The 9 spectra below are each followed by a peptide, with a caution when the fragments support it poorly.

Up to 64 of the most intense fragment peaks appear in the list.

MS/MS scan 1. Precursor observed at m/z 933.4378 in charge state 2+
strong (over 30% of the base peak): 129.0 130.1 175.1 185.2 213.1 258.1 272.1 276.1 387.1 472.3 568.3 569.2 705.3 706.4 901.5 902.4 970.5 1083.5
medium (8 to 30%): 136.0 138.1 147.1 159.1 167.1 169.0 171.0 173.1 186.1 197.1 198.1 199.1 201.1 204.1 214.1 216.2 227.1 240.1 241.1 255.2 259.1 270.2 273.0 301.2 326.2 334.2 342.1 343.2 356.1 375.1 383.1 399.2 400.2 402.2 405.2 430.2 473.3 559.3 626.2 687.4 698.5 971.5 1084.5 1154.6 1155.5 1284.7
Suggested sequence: VLGSQEALS(+79.97)PVHYEEK (0.90); alternatively VLGS(+79.97)QEALSPVHYEEK (0.05)
The site of the modification is ambiguous.
Molecular formula: C79H125N20O30P
Calculated mass: 1864.8608 Da
Peak assignments (best match): 147.1 (y1+); 276.1 (y2+); 405.2 (y3+); 568.3 (y4+); 705.3 (y5+); 901.5 (y7+); 213.1 (b2+); 270.2 (b3+); 129.0 (y1-H2O+); 258.1 (y2-H2O+); 387.1 (y3-H2O+); 687.4 (y5-H2O+); 970.5 (y8-H3PO4+); 1083.5 (y9-H3PO4+); 1154.6 (y10-H3PO4+); 185.2 (a2+); 136.0 (immonium Y); 706.4 (y5+ isotope); 902.4 (y7+ isotope); 971.5 (y8-H3PO4+ isotope); 1084.5 (y9-H3PO4+ isotope); 1155.5 (y10-H3PO4+ isotope)

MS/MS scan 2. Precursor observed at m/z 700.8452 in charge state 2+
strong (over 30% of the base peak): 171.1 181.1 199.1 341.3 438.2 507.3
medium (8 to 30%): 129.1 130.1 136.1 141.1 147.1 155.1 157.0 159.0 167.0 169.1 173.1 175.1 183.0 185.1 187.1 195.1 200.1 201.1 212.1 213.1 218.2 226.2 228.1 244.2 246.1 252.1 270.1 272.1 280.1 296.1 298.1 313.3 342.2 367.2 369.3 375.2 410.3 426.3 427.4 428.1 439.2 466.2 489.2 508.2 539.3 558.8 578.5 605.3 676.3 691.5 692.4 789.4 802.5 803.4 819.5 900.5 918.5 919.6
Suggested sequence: ADPTVQLAPS(+79.97)PPK (0.99)
Molecular formula: C59H98N15O22P
Calculated mass: 1399.6748 Da
Peak assignments: 147.1 (y1+); 244.2 (y2+); 341.3 (y3+); 508.2 (y4+); 605.3 (y5+); 676.3 (y6+); 789.4 (y7+); 187.1 (b2+); 129.1 (y1-H2O+); 226.2 (y2-H2O+); 507.3 (y5-H3PO4+); 691.5 (y7-H3PO4+); 819.5 (y8-H3PO4+); 918.5 (y9-H3PO4+); 169.1 (b2-H2O+); 367.2 (b4-H2O+); 466.2 (b5-H2O+); 159.0 (a2+); 410.3 (y4-H3PO4+ or y8-H3PO4++); 692.4 (y7-H3PO4+ isotope)

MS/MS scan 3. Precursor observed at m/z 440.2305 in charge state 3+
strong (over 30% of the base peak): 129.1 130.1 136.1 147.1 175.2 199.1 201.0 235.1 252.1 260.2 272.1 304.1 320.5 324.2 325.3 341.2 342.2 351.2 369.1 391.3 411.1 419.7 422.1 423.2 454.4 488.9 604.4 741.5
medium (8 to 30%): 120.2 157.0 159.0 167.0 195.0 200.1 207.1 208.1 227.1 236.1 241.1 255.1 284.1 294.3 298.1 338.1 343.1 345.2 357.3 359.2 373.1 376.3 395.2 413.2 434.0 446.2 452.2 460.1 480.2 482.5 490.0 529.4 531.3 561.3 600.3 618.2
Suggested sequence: LLSS(+79.97)PHSASVLK (0.85); alternatively LLS(+79.97)SPHSASVLK (0.15)
The site of the modification is ambiguous.
Molecular formula: C55H96N15O20P
Calculated mass: 1317.6694 Da
Peak assignments (best match): 147.1 (y1+); 260.2 (y2+); 359.2 (y3+); 446.2 (y4+); 604.4 (y6+); 741.5 (y7+); 419.7 (y8++); 227.1 (b2+); 129.1 (y1-H2O+); 480.2 (b5-H3PO4+); 199.1 (a2+)

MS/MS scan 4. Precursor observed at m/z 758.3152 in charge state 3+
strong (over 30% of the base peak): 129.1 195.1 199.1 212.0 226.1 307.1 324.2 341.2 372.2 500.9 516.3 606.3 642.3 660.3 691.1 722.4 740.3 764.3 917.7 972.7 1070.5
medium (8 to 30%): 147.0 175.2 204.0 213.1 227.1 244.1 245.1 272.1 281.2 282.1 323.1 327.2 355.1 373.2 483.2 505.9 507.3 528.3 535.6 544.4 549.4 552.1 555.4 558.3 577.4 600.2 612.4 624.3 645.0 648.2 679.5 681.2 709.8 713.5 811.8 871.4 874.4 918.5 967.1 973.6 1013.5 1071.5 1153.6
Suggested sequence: no confident match

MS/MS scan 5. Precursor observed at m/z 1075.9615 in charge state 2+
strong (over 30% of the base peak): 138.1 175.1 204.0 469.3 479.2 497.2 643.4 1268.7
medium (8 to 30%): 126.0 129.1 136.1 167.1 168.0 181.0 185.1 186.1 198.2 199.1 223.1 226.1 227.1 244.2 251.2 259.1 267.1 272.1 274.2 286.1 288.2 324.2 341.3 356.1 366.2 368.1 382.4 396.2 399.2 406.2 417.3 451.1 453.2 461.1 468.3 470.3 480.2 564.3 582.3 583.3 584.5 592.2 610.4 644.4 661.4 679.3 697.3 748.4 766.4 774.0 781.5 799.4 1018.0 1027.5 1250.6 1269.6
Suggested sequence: none found

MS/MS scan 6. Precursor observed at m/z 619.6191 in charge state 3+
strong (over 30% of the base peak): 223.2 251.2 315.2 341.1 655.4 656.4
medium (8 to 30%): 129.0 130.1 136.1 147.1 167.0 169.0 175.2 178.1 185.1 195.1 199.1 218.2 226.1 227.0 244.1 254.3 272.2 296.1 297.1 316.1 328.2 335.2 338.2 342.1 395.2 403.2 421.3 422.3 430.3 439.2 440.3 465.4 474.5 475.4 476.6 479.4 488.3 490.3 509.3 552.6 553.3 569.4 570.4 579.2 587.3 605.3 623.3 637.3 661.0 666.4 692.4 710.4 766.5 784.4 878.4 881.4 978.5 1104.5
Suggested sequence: HLSTPSSVS(+79.97)PEPQDPAK (0.95)
Molecular formula: C76H122N21O31P
Calculated mass: 1855.8353 Da
Peak assignments: 147.1 (y1+); 218.2 (y2+); 315.2 (y3+); 430.3 (y4+); 655.4 (y6+); 328.2 (y6++); 784.4 (y7+); 881.4 (y8+); 251.2 (b2+); 338.2 (b3+); 439.2 (b4+); 623.3 (b6+); 710.4 (b7+); 605.3 (b6-H2O+); 692.4 (b7-H2O+); 878.4 (b9-H3PO4+); 488.3 (b10-H3PO4++); 1104.5 (b11-H3PO4+); 223.2 (a2+); 587.3 (parent-H3PO4+++); 656.4 (y6+ isotope)

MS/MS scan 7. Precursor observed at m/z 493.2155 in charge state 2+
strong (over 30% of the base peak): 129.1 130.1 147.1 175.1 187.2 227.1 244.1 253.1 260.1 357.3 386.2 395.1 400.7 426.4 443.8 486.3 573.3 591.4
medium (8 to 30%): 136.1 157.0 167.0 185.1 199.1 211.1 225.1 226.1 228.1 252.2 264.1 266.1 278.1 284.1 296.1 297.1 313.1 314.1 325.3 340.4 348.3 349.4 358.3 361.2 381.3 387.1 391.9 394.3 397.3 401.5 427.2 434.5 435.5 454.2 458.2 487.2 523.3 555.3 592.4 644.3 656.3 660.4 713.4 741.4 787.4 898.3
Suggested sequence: SSS(+79.97)ASPELK (0.85); alternatively SSSAS(+79.97)PELK (0.10)
The site of the modification is ambiguous.
Molecular formula: C37H65N10O19P
Calculated mass: 984.4165 Da
Peak assignments (best match): 260.1 (y2+); 486.3 (y4+); 573.3 (y5+); 644.3 (y6+); 898.3 (y8+); 175.1 (b2+); 129.1 (y1-H2O+); 555.3 (y5-H2O+); 713.4 (y7-H3PO4+); 357.3 (y7-H3PO4++); 400.7 (y8-H3PO4++); 157.0 (b2-H2O+); 244.1 (b3-H3PO4+); 741.4 (b8-H3PO4+); 314.1 (a3+); 147.1 (y1+ or a2+); 443.8 (parent-H3PO4++); 487.2 (y4+ isotope)

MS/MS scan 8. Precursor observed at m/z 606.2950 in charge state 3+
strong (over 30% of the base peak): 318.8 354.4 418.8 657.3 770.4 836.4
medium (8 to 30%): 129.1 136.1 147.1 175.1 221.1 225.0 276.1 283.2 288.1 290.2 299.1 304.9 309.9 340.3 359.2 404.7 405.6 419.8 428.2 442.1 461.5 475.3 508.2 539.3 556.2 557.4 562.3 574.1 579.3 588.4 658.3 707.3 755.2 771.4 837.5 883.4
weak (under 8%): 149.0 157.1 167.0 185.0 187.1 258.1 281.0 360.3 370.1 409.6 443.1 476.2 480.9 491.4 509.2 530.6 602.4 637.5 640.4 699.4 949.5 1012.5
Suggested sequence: ARVDHGAEIITQS(+79.97)PSR (0.75); alternatively ARVDHGAEIIT(+79.97)QSPSR (0.20)
The site of the modification is ambiguous.
Peak assignments (best match): 175.1 (y1+); 359.2 (y3+); 755.2 (y6+); 491.4 (y8++); 442.1 (b4+); 579.3 (b5+); 290.2 (b5++); 318.8 (b6++); 707.3 (b7+); 354.4 (b7++); 836.4 (b8+); 418.8 (b8++); 949.5 (b9+); 475.3 (b9++); 157.1 (y1-H2O+); 428.2 (y4-H3PO4+); 508.2 (y4-H2O+); 657.3 (y6-H3PO4+); 770.4 (y7-H3PO4+); 883.4 (y8-H3PO4+); 1012.5 (y9-H3PO4+); 562.3 (b5-NH3+); 637.5 (b12-H2O++); 556.2 (y5-H3PO4+ or y9++); 360.3 (y3+ isotope); 658.3 (y6-H3PO4+ isotope); 771.4 (y7-H3PO4+ isotope); 837.5 (b8+ isotope)

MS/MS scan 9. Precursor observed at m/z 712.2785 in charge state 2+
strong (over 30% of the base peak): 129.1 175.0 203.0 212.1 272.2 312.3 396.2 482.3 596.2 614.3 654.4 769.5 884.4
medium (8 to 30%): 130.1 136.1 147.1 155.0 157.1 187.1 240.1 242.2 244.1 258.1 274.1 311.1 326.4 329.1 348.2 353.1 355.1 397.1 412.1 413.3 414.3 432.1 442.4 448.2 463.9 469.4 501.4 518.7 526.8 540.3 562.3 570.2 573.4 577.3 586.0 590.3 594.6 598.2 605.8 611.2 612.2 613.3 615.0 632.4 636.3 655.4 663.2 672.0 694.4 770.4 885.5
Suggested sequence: SDGS(+79.97)LDDGDGIHR (0.95)
Molecular formula: C52H83N18O27P
Calculated mass: 1422.5413 Da
Peak assignments: 312.3 (y2+); 482.3 (y4+); 654.4 (y6+); 769.5 (y7+); 884.4 (y8+); 203.0 (b2+); 540.3 (b5+); 157.1 (y1-H2O+); 242.2 (b3-H2O+); 329.1 (b4-H3PO4+); 442.4 (b5-H3PO4+); 175.0 (y1+ or a2+)

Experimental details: Sample origin: Mus musculus. MS used: Orbitrap Fusion Lumos. Expect fragment mass errors of up to 0.5 m/z.